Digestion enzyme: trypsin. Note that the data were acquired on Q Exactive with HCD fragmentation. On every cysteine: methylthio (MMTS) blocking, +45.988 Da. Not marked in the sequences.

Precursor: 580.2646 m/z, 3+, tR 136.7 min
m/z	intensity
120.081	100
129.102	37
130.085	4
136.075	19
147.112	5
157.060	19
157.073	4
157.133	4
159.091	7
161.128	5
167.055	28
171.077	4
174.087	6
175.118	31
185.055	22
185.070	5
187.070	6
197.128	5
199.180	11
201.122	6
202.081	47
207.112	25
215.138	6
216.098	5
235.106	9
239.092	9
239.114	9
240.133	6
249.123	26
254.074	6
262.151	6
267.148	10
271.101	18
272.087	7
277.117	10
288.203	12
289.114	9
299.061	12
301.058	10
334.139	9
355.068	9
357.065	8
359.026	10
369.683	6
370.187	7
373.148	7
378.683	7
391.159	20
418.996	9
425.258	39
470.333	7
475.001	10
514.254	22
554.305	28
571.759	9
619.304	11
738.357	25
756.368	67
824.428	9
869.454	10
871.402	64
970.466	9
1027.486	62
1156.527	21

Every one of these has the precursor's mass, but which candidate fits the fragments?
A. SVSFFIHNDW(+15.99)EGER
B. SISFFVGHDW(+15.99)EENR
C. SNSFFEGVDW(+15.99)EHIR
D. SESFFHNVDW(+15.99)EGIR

The answer is SNSFFEGVDW(+15.99)EHIR, option C.

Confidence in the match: 90%
Fragment matches: F immonium 120.081; W immonium 159.091; a2 174.087; y1 175.118; b2-NH3 185.055; internal EG 187.070; b2 202.081; internal SF-CO 207.112; internal SF 235.106; internal FE-CO 249.123; b3-H2O 271.101; b3-NH3 272.087; internal FE 277.117; y2 288.203; b3 289.114; internal FEG 334.139; y5-H2O^2 369.683; y5-NH3^2 370.187; y3 425.258; y8^2 514.254; y4 554.305; y5-H2O 738.357; y5 756.368; y6 871.402; y7 970.466; y8 1027.486; y9 1156.527